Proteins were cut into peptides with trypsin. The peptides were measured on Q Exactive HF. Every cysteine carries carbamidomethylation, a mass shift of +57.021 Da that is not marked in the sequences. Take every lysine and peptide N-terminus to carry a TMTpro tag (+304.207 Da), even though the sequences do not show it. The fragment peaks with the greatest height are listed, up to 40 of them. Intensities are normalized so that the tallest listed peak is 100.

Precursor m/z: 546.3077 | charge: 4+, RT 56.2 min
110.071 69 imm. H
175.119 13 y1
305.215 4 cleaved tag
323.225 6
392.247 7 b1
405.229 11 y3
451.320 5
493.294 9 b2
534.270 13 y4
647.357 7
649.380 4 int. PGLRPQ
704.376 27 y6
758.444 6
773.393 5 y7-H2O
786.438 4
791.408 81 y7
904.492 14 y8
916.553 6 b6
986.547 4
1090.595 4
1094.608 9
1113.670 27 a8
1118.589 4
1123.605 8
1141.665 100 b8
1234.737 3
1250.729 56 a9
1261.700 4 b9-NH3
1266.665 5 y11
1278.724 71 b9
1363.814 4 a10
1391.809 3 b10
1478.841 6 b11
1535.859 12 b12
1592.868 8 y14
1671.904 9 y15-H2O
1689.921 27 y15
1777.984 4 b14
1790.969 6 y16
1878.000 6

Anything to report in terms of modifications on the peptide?
Negative.

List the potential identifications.
STPGLRPQHLSGLEMVR
Reliability: 99%
Not ruled out: -

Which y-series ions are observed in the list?
y1, y3, y4, y6, y7, y8, y11, y14, y15 and y16.

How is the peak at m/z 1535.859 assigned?
mz=1535.859; ion=b12; description=the first 12 residues (STPGLRPQHLSG), charge 1+

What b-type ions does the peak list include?
b1, b2, b6, b8, b9, b10, b11, b12 and b14.

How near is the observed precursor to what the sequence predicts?
Referenced to the computed m/z of 546.3076, the error is +0.2 ppm.